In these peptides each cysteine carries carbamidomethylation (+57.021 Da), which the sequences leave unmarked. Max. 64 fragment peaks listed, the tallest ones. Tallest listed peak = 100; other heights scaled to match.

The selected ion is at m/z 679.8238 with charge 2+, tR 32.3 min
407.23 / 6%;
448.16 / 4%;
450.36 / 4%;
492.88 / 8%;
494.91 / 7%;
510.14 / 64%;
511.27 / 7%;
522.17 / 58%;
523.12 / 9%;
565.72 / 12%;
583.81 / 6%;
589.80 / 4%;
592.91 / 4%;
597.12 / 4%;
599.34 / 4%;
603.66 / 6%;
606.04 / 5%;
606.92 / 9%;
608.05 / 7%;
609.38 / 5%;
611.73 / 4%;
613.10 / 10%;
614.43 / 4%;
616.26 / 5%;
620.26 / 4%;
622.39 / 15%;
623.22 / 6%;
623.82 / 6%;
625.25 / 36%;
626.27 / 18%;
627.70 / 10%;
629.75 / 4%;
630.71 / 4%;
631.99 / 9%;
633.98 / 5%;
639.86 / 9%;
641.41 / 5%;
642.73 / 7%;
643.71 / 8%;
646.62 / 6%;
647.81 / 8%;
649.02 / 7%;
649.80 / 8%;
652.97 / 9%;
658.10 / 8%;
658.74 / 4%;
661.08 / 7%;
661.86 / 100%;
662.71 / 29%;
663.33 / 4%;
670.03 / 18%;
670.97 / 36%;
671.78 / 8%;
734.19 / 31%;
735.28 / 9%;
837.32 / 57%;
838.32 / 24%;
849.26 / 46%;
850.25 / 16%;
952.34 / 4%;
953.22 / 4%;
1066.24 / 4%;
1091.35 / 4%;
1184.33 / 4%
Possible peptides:
- HLRDPDDYTAR [0.99]
PTMs: none
Calculated mass: 1357.6375 Da
Error: -3.3 ppm
Explained intensity: 50%
Cleavages seen: 4 of 10
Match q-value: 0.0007
Ions assigned: b_3 at 407.23, y_4 at 510.14, y_4 isotope at 511.27, b_4 at 522.17, b_4 isotope at 523.12, y_5 at 625.25, y_5 isotope at 626.27, precursor-H2O++ at 670.97, b_6 at 734.19, b_6 isotope at 735.28, y_7 at 837.32, y_7 isotope at 838.32, b_7 at 849.26, b_7 isotope at 850.25, y_8 at 952.34, y_9-NH3 at 1091.35

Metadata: In terms of species, the sample is from Pieris rapae rapae. Recorded for this sample: health: wild-caught adult male. Cleavage enzyme: trypsin. How were the spectra acquired? On Orbitrap Fusion Lumos, using CID. Fragment tolerance: 0.5 m/z.